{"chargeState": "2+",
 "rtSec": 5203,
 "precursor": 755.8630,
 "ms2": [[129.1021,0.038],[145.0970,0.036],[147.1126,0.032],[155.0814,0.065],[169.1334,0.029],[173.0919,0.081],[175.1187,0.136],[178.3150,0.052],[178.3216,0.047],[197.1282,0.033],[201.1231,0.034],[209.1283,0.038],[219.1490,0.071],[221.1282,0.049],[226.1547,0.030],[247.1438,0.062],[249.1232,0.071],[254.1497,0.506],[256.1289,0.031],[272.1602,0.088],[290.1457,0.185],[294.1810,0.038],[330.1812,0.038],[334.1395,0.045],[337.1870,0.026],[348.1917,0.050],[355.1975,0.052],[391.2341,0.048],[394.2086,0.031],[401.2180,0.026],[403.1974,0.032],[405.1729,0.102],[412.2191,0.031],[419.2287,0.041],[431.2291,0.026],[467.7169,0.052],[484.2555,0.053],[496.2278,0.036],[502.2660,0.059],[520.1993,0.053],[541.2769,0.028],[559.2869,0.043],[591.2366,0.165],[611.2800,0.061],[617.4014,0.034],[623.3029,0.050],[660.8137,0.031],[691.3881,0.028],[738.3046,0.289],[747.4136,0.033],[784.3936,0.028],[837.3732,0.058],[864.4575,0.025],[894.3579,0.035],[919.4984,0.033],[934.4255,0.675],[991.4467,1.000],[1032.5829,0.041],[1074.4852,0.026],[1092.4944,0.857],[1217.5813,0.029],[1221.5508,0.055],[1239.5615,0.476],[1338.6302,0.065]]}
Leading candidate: ATVFTGPVFADDDR, very high, 99%
Chemical formula: C67H99N17O23
Calculated monoisotopic mass: 1509.7100 Da
Error: +1.0 ppm
Explained intensity: 88%
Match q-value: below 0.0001
Measured neutral mass: 1509.711 Da
Stretches of unproven order: A1-T2
Interpreted peaks:
175.12	y1
290.15	y2
405.17	y3
520.20	y4
591.24	y5
738.30	y6
837.37	y7
934.43	y8
467.72	y8++
991.45	y9
496.23	y9++
1092.49	y10
1239.56	y11
1338.63	y12
173.09	b2
272.16	b3
419.23	b4
1074.49	y10-H2O
1221.55	y11-H2O
611.28	y11-H2O++
660.81	y12-H2O++
155.08	b2-H2O
254.15	b3-H2O
401.22	b4-H2O
502.27	b5-H2O
559.29	b6-H2O
145.10	a2
391.23	a4
169.13	internal PV-CO
197.13	internal PV
201.12	internal TV
219.15	internal VF-CO
221.13	internal FT-CO
247.14	internal VF
249.12	internal FT
256.13	internal TGP
330.18	internal TVF-H2O
334.14	internal FAD
348.19	internal TVF
355.20	internal TGPV
403.20	internal FTGP

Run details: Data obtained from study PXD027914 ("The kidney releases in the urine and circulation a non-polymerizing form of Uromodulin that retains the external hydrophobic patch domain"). The protein sample was treated with trypsin for digestion. The experiment used HCD for fragmentation.